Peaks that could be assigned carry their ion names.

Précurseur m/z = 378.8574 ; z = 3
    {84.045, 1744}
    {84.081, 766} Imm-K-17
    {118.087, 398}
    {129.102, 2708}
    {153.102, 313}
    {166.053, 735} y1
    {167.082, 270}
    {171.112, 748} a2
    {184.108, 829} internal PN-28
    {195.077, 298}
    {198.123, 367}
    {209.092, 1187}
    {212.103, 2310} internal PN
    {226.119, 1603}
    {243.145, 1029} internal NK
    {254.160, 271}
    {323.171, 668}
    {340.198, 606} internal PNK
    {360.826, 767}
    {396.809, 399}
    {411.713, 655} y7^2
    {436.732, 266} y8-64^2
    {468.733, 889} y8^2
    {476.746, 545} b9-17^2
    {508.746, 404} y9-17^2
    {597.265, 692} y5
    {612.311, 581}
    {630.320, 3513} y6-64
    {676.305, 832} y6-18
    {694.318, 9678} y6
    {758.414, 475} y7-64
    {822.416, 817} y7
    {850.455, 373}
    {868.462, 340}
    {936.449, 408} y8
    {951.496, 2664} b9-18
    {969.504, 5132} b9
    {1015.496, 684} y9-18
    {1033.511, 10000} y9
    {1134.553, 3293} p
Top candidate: TPNKPSRTSM(+15.99), near certain, 98%
Modifications: oxidation on M10 | Elemental formula: C45H79N15O17S | Calculated monoisotopic mass: 1133.5499 Da | Explained intensity: 80% | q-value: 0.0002 | Protein: Sarcoplasmic/endoplasmic reticulum calcium ATPase 2 (ATP2A2, P16615) | Protein's organism: Homo sapiens | Precursor neutral mass: 1133.550 Da | Order not fixed by the main ion series: S6-S9

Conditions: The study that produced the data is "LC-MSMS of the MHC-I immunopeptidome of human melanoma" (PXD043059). Organism(s): Homo sapiens. Recorded for this sample: extract: MHC class I immunoprecipitated peptides. Prep note: protease digestion skipped. These spectra were measured on orbitrap.